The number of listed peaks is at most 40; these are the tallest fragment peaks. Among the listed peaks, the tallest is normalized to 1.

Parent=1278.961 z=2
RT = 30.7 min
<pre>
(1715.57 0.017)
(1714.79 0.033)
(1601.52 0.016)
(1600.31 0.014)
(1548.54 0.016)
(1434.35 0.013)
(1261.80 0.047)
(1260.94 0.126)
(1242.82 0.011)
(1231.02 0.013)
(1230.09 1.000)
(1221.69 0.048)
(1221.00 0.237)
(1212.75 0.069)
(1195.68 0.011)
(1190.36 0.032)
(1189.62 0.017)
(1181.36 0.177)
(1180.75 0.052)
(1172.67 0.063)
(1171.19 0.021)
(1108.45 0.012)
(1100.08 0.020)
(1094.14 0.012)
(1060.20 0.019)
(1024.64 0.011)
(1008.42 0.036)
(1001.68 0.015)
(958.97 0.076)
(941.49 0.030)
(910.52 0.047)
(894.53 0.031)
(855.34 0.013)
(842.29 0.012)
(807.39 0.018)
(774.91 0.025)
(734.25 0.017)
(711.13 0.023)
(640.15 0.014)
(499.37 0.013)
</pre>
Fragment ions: 711.13 -> b7, 774.91 -> y13²⁺, 807.39 -> y7, 894.53 -> y8, 910.52 -> y16-H3PO4²⁺, 958.97 -> y17-H3PO4²⁺, 1230.09 -> precursor-H3PO4²⁺
Likeliest peptide: [Gln->pyro-Glu]-QTESNPAMS[Phospho]NS[Phospho]DEESNGTMKEK, probability 65%; or [Gln->pyro-Glu]-QTESNPAMS[Phospho]NSDEES[Phospho]NGTMKEK, probability 20%
Too few site-determining ions to place the modification firmly.
Species: Mus musculus

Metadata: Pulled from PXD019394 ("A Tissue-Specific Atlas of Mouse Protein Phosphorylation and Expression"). The biological material was derived from Mus musculus. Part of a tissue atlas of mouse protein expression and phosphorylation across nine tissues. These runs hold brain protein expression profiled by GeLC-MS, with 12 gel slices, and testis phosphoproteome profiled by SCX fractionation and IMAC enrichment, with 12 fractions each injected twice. Sample details: run type: fraction series; material: testis; extract: phosphopeptides, SCX-IMAC enrichment; fraction: 6. The enzyme used for digestion was trypsin. Run on LTQ Orbitrap, fragmented with CID. Expect fragment mass errors of up to 0.5 m/z.